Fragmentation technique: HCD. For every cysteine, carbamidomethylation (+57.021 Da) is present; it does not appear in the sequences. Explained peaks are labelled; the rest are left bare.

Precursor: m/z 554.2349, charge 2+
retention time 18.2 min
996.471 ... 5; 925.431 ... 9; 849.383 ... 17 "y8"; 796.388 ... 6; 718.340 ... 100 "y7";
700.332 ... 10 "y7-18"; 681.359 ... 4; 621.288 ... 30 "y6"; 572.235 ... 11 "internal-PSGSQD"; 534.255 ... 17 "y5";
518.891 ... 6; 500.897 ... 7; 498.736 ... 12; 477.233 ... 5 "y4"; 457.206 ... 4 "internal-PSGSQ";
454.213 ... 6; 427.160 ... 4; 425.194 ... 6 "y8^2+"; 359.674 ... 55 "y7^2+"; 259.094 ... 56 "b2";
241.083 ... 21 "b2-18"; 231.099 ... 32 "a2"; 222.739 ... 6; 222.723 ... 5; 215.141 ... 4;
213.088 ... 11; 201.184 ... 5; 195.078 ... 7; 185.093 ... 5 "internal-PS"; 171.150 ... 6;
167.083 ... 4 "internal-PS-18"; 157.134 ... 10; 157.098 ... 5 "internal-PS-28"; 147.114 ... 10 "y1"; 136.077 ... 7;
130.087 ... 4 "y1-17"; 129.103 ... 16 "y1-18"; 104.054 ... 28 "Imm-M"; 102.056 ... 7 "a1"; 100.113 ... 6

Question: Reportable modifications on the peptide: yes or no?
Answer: No, nothing to report.

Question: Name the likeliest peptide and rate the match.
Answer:
* EEMPSGSQDK [99%]

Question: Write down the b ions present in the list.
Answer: b2.